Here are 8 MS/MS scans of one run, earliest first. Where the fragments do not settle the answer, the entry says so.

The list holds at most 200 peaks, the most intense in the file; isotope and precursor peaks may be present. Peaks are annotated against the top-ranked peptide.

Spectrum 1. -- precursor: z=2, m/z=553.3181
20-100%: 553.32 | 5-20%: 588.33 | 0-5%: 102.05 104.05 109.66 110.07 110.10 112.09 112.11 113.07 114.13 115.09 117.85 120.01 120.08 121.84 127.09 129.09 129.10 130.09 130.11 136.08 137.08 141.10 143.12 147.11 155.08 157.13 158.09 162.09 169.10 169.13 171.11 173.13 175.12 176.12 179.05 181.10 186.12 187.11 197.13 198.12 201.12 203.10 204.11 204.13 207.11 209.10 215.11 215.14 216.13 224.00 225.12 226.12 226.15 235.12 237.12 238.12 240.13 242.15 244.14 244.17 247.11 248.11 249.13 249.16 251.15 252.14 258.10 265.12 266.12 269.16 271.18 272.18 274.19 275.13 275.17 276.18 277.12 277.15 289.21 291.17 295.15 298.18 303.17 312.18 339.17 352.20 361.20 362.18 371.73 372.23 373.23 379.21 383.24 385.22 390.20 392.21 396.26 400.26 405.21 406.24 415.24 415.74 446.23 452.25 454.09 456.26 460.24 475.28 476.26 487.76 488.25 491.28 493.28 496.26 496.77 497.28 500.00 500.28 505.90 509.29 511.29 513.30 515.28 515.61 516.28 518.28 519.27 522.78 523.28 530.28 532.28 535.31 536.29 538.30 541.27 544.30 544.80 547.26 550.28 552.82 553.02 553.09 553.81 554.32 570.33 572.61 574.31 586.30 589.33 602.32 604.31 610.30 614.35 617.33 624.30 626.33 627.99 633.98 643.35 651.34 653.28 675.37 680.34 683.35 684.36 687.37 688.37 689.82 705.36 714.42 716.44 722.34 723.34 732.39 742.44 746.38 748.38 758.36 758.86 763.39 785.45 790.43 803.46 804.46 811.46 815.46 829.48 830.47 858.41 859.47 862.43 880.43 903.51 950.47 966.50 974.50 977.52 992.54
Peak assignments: -
Top candidate: no reliable match

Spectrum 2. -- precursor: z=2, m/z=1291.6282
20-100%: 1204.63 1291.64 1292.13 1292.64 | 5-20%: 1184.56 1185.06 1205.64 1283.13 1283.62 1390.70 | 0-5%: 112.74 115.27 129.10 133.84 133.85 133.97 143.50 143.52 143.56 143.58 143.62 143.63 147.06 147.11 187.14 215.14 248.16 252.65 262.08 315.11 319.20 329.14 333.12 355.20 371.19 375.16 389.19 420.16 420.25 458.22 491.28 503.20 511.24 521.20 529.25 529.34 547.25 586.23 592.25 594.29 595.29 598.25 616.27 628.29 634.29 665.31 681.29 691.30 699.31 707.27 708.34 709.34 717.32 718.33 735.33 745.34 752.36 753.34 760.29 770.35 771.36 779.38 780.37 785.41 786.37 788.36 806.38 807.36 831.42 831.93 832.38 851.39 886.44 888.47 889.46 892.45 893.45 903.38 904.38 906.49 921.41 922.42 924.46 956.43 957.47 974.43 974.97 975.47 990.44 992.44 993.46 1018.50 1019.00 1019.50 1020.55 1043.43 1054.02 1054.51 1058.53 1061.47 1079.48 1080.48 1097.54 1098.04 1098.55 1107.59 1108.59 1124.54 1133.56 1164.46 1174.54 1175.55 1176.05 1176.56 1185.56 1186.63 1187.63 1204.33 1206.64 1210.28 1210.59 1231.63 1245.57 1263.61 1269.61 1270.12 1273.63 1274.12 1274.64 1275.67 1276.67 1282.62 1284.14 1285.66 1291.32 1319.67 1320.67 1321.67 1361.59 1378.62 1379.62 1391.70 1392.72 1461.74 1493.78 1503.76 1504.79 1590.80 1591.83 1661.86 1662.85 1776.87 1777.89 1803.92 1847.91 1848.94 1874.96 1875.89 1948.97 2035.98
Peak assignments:
129.10  y1-H2O+
147.11  y1+
187.14  a2+
215.14  b2+
248.16  y2+
262.08  internal-C[Propionamide]S
315.11  internal-C[Propionamide]SA-H2O
319.20  y3+
333.12  internal-C[Propionamide]SA
389.19  b3+
420.25  y4+
458.22  b4-H2O+
491.28  y5+
529.25  b5-H2O+
547.25  b5+
594.29  y6+
595.29  y6+ 13C
616.27  b6-H2O+
634.29  b6+
691.30  y7-NH3+
708.34  y7+
717.32  b7-H2O+
718.33  b7-H2O+ 13C
735.33  b7+
779.38  y8+
780.37  y8+ 13C
788.36  b8-H2O+
806.38  b8+
831.42  y17++
892.45  y9+
893.45  y9+ 13C
903.38  b9-H2O+
904.38  b9-H2O+ 13C
921.41  b9+
922.42  b9+ 13C
924.46  y19++
974.43  b10-H2O+
974.97  y20++
992.44  b10+
1018.50  y21++
1019.00  y21++ 13C
1019.50  y21++ 13C2
1020.55  y10+
1054.02  y22++
1054.51  y22++ 13C
1061.47  b11-H2O+
1079.48  b11+
1080.48  b11+ 13C
1097.54  y23++
1098.04  y23++ 13C
1098.55  y23++ 13C2
1107.59  y11+
1108.59  y11+ 13C
1174.54  b12-H2O+
1175.55  y24-H2O++
1176.05  y24-H2O++ 13C
1176.56  y24-H2O++ 13C2
1184.56  y24++
1185.06  y24++ 13C
1185.56  y24++ 13C2
1186.63  y12-H2O+
1187.63  y12-H2O+ 13C
1204.63  y12+
1205.64  y12+ 13C
1206.64  y12+ 13C2
1245.57  b13-H2O+
1282.62  prec-H2O++
1283.13  prec-NH3++
1283.62  prec-NH3++ 13C
1319.67  y13+
1320.67  y13+ 13C
1321.67  y13+ 13C2
1378.62  b14+
1379.62  b14+ 13C
1390.70  y14+
1391.70  y14+ 13C
1503.76  y15+
1590.80  y16+
1661.86  y17+
1662.85  y17+ 13C
1776.87  y18+
1777.89  y18+ 13C
1847.91  y19+
1948.97  y20+
2035.98  y21+
Top candidate: TIC[Propionamide]SASTADASIADPSKLANCATATK
Confidence: fairly high
Share of listed intensity explained: 40%; Backbone bonds with an ion: 24 of 25; Protein's organism: Akkermansia muciniphila

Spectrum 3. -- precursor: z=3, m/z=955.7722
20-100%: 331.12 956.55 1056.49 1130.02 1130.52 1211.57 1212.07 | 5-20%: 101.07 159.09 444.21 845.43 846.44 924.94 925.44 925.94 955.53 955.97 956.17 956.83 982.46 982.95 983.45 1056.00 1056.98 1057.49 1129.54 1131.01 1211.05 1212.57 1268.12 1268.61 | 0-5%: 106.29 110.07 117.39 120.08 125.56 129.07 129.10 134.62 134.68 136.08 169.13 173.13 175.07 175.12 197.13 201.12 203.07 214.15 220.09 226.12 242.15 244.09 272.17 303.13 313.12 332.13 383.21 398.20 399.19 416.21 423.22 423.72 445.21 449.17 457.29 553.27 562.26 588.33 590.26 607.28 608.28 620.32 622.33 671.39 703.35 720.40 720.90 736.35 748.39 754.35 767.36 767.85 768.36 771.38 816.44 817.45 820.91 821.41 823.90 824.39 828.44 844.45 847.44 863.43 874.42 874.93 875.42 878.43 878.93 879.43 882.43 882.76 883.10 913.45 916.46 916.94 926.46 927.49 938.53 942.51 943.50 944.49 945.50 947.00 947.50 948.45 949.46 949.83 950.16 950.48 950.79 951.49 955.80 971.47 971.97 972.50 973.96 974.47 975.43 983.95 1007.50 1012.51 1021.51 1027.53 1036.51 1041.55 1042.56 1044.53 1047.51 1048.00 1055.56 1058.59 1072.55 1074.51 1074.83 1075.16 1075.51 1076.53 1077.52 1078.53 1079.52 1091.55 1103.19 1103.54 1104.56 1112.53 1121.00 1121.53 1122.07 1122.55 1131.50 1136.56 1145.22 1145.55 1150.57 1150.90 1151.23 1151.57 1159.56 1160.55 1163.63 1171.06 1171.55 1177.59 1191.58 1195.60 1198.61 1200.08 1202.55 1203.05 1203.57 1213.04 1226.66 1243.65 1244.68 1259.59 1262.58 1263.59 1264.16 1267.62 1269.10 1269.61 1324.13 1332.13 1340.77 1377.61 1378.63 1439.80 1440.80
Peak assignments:
101.07  imm Q
120.08  imm F
136.08  imm Y
175.07  a2+
175.12  y1+
203.07  b2+
226.12  internal-PGA
303.13  a3+
313.12  b3-H2O+
331.12  b3+
332.13  b3+ 13C
416.21  a4+
423.22  y8++
423.72  y8++ 13C
444.21  b4+
445.21  b4+ 13C
590.26  b5-NH3+
607.28  b5+
608.28  b5+ 13C
620.32  y5+
748.39  y7+
754.35  b6+
767.36  y14++
823.90  y15++
845.43  y8+
846.44  y8+ 13C
847.44  y8+ 13C2
874.42  y16++
874.93  y16++ 13C
924.94  y17++
925.44  y17++ 13C
925.94  y17++ 13C2
948.45  y9+
949.46  y9+ 13C
973.96  y18-NH3++
974.47  y18-NH3++ 13C
982.46  y18++
982.95  y18++ 13C
983.45  y18++ 13C2
983.95  y18++ 13C3
1056.00  y19++
1121.00  y20-NH3++
1129.54  y20++
1202.55  y21-NH3++
1203.05  y21-NH3++ 13C
1211.05  y21++
1262.58  y12+
1263.59  y12+ 13C
1267.62  y22++
1268.12  y22++ 13C
1268.61  y22++ 13C2
1377.61  y13+
Top candidate: SDQIYFFDTTLRDGEQCPGASMNLR at M+1
Confidence: high
Share of listed intensity explained: 29%; Backbone bonds with an ion: 17 of 24; Protein's organism: Akkermansia muciniphila

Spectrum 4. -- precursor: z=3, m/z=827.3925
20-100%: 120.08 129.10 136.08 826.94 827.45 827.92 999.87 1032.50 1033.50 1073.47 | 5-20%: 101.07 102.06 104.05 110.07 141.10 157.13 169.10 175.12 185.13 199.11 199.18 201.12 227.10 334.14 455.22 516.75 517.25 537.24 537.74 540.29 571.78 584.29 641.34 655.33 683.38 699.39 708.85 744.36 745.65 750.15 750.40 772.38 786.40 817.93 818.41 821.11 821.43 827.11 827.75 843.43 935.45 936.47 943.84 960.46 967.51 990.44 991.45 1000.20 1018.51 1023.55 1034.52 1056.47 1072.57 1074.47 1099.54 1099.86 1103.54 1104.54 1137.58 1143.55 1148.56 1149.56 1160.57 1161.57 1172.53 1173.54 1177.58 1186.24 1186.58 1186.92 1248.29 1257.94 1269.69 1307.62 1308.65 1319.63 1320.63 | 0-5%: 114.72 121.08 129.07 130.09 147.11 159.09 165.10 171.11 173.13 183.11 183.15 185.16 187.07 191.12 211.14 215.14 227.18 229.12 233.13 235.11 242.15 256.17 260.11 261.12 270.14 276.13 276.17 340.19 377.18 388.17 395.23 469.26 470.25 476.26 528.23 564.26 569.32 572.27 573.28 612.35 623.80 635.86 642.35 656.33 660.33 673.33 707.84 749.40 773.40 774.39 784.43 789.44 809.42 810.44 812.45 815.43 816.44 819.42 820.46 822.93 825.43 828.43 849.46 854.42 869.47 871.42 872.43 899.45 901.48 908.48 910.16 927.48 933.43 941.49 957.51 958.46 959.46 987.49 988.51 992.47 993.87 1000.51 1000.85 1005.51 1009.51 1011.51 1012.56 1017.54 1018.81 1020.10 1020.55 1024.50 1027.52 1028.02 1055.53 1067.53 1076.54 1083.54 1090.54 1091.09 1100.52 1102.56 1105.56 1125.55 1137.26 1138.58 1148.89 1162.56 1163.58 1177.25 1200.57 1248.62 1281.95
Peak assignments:
101.07  a1+
104.05  imm M
120.08  imm F
121.08  imm F 13C
136.08  imm Y
175.12  y1+
187.07  internal-DA
201.12  internal-LD-CO
229.12  internal-LD
233.13  internal-PY-CO
261.12  internal-PY
276.13  internal-FQ
469.26  y3+
516.75  y8++
517.25  y8++ 13C
528.23  b10-H2O++
537.24  b10++
537.74  b10++ 13C
540.29  y4+
571.78  y9-H2O++
572.27  y9-NH3++
612.35  b5+
641.34  y5+
642.35  y5+ 13C
683.38  b6+
772.38  y6+
786.40  b7+
843.43  b8+
935.45  y7+
958.46  b9+
959.46  b9+ 13C
1032.50  y8+
1033.50  y8+ 13C
1073.47  b10+
1074.47  b10+ 13C
1143.55  y9-NH3+
1160.57  y9+
1161.57  y9+ 13C
1162.56  y9+ 13C2
1163.58  y9+ 13C3
1172.53  b11+
1173.54  b11+ 13C
1307.62  y10+
1319.63  b12+
1320.63  b12+ 13C
Top candidate: QRVLDACGDDVFQPYMTAFFR at M+1
Confidence: high
Share of listed intensity explained: 33%; Backbone bonds with an ion: 15 of 20; Protein's organism: Akkermansia muciniphila

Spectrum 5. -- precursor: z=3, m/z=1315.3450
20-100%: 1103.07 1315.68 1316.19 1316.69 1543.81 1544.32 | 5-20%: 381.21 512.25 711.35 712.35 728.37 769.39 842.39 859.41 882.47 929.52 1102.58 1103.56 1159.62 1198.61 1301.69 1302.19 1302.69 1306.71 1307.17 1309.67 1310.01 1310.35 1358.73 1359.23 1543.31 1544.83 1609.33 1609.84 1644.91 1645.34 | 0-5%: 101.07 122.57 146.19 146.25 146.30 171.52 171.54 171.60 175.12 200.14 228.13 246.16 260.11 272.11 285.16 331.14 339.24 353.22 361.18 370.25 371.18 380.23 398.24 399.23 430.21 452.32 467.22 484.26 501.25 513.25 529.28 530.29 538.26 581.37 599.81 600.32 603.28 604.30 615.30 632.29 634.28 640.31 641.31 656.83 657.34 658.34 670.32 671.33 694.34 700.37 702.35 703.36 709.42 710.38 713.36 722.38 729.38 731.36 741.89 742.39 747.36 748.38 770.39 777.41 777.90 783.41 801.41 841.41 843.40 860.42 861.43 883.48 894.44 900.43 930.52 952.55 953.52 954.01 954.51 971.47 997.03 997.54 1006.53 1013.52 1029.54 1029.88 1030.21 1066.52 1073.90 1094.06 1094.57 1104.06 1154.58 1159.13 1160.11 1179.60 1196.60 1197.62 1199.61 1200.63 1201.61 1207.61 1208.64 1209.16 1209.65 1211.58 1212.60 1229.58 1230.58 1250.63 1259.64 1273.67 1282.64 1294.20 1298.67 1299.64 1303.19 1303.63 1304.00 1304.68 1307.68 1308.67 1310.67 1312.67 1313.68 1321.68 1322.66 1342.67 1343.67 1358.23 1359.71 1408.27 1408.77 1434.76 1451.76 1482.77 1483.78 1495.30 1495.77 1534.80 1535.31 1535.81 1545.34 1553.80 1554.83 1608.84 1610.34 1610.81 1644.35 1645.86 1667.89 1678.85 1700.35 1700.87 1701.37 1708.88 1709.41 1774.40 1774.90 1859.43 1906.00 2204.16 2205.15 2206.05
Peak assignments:
101.07  a1+
175.12  y1+
200.14  a2+
228.13  b2+
260.11  internal-MQ
272.11  internal-PC[Propionamide]
285.16  b3+
331.14  internal-MQA
353.22  internal-PAAL
361.18  y3+
370.25  a4+
371.18  internal-PC[Propionamide]V
380.23  b4-H2O+
381.21  b4-NH3+
398.24  b4+
430.21  internal-GLMQ
467.22  internal-PNSPA
484.26  internal-PC[Propionamide]VI
512.25  b5-NH3+
513.25  b5-NH3+ 13C
529.28  b5+
530.29  b5+ 13C
538.26  internal-PNSPAA
599.81  y12++
603.28  y6+
640.31  b6-NH3+
641.31  b6-NH3+ 13C
656.83  y13++
657.34  b6+
658.34  b6+ 13C
670.32  internal-PC[Propionamide]VIGE
671.33  internal-PC[Propionamide]VIGE 13C
702.35  y7+
703.36  y7+ 13C
710.38  b7-H2O+
711.35  b7-NH3+
712.35  b7-NH3+ 13C
713.36  b7-NH3+ 13C2
728.37  b7+
729.38  b7+ 13C
741.89  y15++
742.39  y15++ 13C
777.41  y16++
777.90  y16++ 13C
783.41  y8-H2O+
801.41  y8+
841.41  b8-H2O+
842.39  b8-NH3+
843.40  b8-NH3+ 13C
859.41  b8+
860.42  b8+ 13C
929.52  y9+
953.52  y20++
997.03  y21++
1094.06  y23-NH3++
1094.57  y23-NH3++ 13C
1102.58  y23++
1159.13  y24++
1159.62  y24++ 13C
1198.61  y12+
1199.61  y12+ 13C
1208.64  y25++
1211.58  b11-H2O+
1229.58  b11+
1230.58  b11+ 13C
1301.69  y27++
1302.19  y27++ 13C
1302.69  y27++ 13C2
1303.19  y27++ 13C3
1309.67  prec-NH3+++
1310.01  prec-NH3+++ 13C
1310.35  prec-NH3+++ 13C2
1310.67  prec-NH3+++ 13C3
1312.67  y13+
1313.68  y13+ 13C
1342.67  b12+
1343.67  b12+ 13C
1358.23  y28++
1358.73  y28++ 13C
1359.23  y28++ 13C2
1482.77  y15+
1483.78  y15+ 13C
1534.80  y31-NH3++
1535.31  y31-NH3++ 13C
1535.81  y31-NH3++ 13C2
1543.31  y31++
1543.81  y31++ 13C
1544.32  y31++ 13C2
1544.83  y31++ 13C3
1553.80  y16+
1608.84  y32++
1644.35  y33++
1906.00  y20+
2204.16  y23+
2205.15  y23+ 13C
Top candidate: QVGLMQAMPC[Propionamide]VIGEVIPNSPAALAGLNPGDKVVGANGER
Confidence: medium

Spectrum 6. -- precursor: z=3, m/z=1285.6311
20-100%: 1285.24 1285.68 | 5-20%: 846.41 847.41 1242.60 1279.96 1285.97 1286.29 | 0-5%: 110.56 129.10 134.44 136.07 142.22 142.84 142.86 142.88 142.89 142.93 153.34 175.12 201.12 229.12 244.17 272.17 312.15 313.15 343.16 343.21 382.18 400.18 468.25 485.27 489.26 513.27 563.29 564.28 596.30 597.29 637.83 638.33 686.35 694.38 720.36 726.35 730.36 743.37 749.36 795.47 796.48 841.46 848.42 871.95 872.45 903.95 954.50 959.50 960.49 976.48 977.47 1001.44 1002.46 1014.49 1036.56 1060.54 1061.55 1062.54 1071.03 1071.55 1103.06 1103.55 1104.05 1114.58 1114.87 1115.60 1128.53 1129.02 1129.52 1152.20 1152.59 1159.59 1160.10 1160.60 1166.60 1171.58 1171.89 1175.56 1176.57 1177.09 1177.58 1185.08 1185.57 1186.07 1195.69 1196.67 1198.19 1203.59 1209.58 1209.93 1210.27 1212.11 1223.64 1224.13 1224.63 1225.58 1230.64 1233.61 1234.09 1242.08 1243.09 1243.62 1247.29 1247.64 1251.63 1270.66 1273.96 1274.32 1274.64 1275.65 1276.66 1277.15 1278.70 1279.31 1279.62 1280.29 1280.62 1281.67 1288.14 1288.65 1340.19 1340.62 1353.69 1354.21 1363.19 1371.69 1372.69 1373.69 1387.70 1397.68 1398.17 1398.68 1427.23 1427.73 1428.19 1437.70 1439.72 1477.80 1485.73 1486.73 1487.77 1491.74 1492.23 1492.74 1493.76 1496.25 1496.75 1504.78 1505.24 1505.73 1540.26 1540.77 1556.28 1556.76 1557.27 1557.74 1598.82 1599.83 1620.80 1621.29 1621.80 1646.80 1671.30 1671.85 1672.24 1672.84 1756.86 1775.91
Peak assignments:
136.07  imm Y
175.12  y1+
201.12  a2+
229.12  b2+
272.17  y2+
312.15  internal-PVD
343.16  b3+
343.21  y3+
382.18  b4-H2O+
400.18  b4+
485.27  a5+
513.27  b5+
563.29  y5+
596.30  b6-H2O+
597.29  b6-NH3+
637.83  y12++
638.33  y12++ 13C
686.35  y13++
743.37  y14++
749.36  y7+
846.41  y8+
847.41  y8+ 13C
848.42  y8+ 13C2
959.50  y9+
1001.44  b9+
1060.54  y10+
1061.55  y10+ 13C
1071.03  b18++
1103.06  y20++
1103.55  y20++ 13C
1104.05  y20++ 13C2
1128.53  b19++
1129.02  b19++ 13C
1129.52  b19++ 13C2
1159.59  y21++
1160.10  y21++ 13C
1160.60  y21++ 13C2
1175.56  y11+
1176.57  y11+ 13C
1177.58  y11+ 13C2
1185.08  b20++
1185.57  b20++ 13C
1186.07  b20++ 13C2
1223.64  y22++
1224.13  y22++ 13C
1224.63  y22++ 13C2
1242.08  b21++
1274.64  y12+
1275.65  y12+ 13C
1279.31  prec-H2O+++
1279.62  prec-NH3+++
1279.96  prec-NH3+++ 13C
1280.29  prec-NH3+++ 13C2
1280.62  prec-NH3+++ 13C3
1288.14  y23++
1353.69  y24++
1371.69  y13+
1372.69  y13+ 13C
1373.69  y13+ 13C2
1397.68  b24++
1427.23  y25++
1427.73  y25++ 13C
1485.73  y14+
1486.73  y14+ 13C
1491.74  y26++
1492.23  y26++ 13C
1492.74  y26++ 13C2
1556.28  y27++
1598.82  y15+
1599.83  y15+ 13C
1620.80  y28++
1671.30  y29++
Top candidate: DLNGLTEEEFMEKLRTSFDINPVDTIPGEGYAPR at M+1
Confidence: high
Share of listed intensity explained: 34%; Backbone bonds with an ion: 27 of 33; Protein's organism: Akkermansia muciniphila

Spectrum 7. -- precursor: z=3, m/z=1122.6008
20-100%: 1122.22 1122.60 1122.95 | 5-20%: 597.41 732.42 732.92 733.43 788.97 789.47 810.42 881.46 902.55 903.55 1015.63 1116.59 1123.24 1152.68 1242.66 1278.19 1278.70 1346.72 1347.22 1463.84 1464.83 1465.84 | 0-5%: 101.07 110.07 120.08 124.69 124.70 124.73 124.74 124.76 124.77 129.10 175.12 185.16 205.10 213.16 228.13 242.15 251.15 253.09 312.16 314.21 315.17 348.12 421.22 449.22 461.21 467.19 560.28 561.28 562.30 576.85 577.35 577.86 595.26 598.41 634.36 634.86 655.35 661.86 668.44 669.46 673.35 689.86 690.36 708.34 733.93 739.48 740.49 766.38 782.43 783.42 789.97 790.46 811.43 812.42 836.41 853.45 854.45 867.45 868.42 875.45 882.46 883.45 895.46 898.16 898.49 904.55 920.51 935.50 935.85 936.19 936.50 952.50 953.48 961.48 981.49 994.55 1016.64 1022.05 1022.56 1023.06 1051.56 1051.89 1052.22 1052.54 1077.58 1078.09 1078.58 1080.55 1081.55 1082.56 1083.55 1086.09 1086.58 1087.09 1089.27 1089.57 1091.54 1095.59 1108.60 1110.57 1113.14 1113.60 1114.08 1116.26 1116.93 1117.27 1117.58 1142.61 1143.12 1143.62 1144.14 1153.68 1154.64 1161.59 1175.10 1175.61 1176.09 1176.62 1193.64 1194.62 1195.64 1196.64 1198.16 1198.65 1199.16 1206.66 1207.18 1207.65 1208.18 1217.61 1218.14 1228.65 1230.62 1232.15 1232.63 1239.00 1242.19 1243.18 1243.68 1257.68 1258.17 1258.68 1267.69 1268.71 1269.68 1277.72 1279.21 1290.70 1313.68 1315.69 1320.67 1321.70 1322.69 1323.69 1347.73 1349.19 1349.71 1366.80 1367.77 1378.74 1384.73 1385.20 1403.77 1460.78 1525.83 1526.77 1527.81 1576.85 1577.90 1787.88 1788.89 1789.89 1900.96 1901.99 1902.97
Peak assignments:
101.07  imm Q
110.07  imm H
120.08  imm F
175.12  y1+
185.16  a2+
205.10  internal-GF
213.16  b2+
242.15  internal-QI
251.15  internal-LH
253.09  internal-DH
312.16  internal-PVD
314.21  b3+
348.12  internal-TMD
449.22  internal-PVDH
461.21  internal-LTMD
467.19  internal-GFFD
560.28  b5+
561.28  b5+ 13C
562.30  internal-PVDHL
576.85  y10++
577.35  y10++ 13C
577.86  y10++ 13C2
597.41  y5+
598.41  y5+ 13C
634.36  y11++
634.86  y11++ 13C
655.35  b6-H2O+
661.86  b12++
668.44  y6+
673.35  b6+
690.36  b13++
732.42  y13++
732.92  y13++ 13C
733.43  y13++ 13C2
733.93  y13++ 13C3
739.48  y7+
740.49  y7+ 13C
788.97  y14++
789.47  y14++ 13C
789.97  y14++ 13C2
790.46  y14++ 13C3
810.42  b7+
811.43  b7+ 13C
812.42  b7+ 13C2
881.46  b8+
882.46  b8+ 13C
902.55  y8+
903.55  y8+ 13C
904.55  y8+ 13C2
952.50  b9+
1015.63  y9+
1016.64  y9+ 13C
1022.05  y18++
1022.56  y18++ 13C
1023.06  y18++ 13C2
1077.58  y19-H2O++
1078.09  y19-H2O++ 13C
1078.58  y19-H2O++ 13C2
1080.55  b10+
1081.55  b10+ 13C
1082.56  b10+ 13C2
1083.55  b10+ 13C3
1086.58  y19++
1087.09  y19++ 13C
1116.26  prec-H2O+++
1116.59  prec-H2O+++ 13C
1116.93  prec-H2O+++ 13C2
1117.27  prec-H2O+++ 13C3
1143.12  y20++
1143.62  y20++ 13C
1152.68  y10+
1153.68  y10+ 13C
1175.61  b11-H2O+
1176.62  b11-H2O+ 13C
1193.64  b11+
1198.16  y21-H2O++
1198.65  y21-H2O++ 13C
1199.16  y21-H2O++ 13C2
1242.66  y22++
1267.69  y11+
1269.68  y23-NH3++
1278.19  y23++
1278.70  y23++ 13C
1279.21  y23++ 13C2
1313.68  b23++
1322.69  b12+
1323.69  b12+ 13C
1346.72  y24++
1347.22  y24++ 13C
1347.73  y24++ 13C2
1349.19  b24++
1366.80  y12+
1460.78  y26++
1463.84  y13+
1464.83  y13+ 13C
1465.84  y13+ 13C2
1526.77  b14+
1576.85  y28++
Top candidate: VLTMDLHAAQIQ[Deamidated]GFFDIPVDHLYAAPVLIR at M+1
Confidence: fairly high
Share of listed intensity explained: 50%; Backbone bonds with an ion: 24 of 29; Protein's organism: Akkermansia muciniphila

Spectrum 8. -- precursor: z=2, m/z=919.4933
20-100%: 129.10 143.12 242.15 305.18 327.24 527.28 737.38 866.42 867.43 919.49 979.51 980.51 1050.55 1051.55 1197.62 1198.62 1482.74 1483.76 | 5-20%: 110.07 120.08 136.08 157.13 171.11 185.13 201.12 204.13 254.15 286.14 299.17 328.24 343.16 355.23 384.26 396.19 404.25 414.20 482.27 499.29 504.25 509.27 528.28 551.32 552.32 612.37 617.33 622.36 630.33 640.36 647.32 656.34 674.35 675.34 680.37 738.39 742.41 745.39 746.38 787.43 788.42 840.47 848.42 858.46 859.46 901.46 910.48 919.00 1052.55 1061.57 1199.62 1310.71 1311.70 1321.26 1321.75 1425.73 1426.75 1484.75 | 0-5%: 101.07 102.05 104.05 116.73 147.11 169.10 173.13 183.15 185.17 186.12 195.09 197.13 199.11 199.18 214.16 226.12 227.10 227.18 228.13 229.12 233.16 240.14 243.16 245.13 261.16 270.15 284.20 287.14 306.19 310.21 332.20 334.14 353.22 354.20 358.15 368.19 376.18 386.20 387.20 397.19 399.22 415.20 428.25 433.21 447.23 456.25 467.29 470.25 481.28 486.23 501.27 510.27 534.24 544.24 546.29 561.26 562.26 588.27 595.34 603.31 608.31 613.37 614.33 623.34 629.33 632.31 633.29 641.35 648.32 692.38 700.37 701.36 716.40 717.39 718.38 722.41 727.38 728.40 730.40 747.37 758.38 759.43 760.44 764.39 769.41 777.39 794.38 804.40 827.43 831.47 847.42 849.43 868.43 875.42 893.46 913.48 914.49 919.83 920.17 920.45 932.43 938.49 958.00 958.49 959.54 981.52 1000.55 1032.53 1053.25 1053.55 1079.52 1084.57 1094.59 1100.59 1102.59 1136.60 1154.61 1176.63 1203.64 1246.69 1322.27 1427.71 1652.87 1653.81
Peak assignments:
102.05  imm E
120.08  imm F
129.10  y1-H2O+
143.12  internal-GI-CO
147.11  y1+
157.13  a2+
171.11  internal-GI
173.13  internal-VT-CO
185.13  b2+
186.12  y2-H2O+
201.12  internal-VT
204.13  y2+
214.16  a3+
228.13  internal-GIG
229.12  internal-DL
233.16  internal-LF-CO
242.15  b3+
243.16  b3+ 13C
261.16  internal-LF
286.14  internal-IGD
299.17  internal-AGIG
305.18  y3+
306.19  y3+ 13C
327.24  a4+
328.24  a4+ 13C
332.20  internal-LFA
334.14  internal-GEF
343.16  internal-GIGD
355.23  b4+
376.18  internal-DLF
399.22  internal-IGDL
404.25  y4+
433.21  internal-GDLF
447.23  internal-DLFA
499.29  a6+
509.27  b6-H2O+
527.28  b6+
528.28  b6+ 13C
551.32  y5+
552.32  y5+ 13C
612.37  a7+
613.37  a7+ 13C
622.36  b7-H2O+
640.36  b7+
737.38  y7+
738.39  y7+ 13C
787.43  b8+
840.47  b9-H2O+
858.46  b9+
859.46  b9+ 13C
866.42  y8+
867.43  y8+ 13C
868.43  y8+ 13C2
910.48  prec-NH3++
979.51  y9+
980.51  y9+ 13C
981.52  y9+ 13C2
1032.53  y10-H2O+
1050.55  y10+
1051.55  y10+ 13C
1052.55  y10+ 13C2
1053.55  y10+ 13C3
1100.59  b11+
1197.62  y11+
1198.62  y11+ 13C
1199.62  y11+ 13C2
1425.73  y13+
1482.74  y14+
1483.76  y14+ 13C
Top candidate: IAGIGDLFAIEGEFVTGK at M+1
Confidence: high
Share of listed intensity explained: 60%; Backbone bonds with an ion: 15 of 17; Protein's organism: Akkermansia muciniphila

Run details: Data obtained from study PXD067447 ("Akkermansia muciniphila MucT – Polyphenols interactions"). In terms of species, the sample is from Akkermansia muciniphila ATCC BAA-835. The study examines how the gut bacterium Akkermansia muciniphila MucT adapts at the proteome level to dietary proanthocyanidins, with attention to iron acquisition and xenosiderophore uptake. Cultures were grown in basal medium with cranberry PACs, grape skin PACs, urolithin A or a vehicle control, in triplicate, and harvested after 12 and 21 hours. Experimental condition: strain: MucT (ATCC BAA-835); material: cells; medium: basal medium; treatment: vehicle control; time: 21 h. Cleavage enzyme: trypsin. The spectra come from Orbitrap Exploris 480, and fragmentation was by HCD.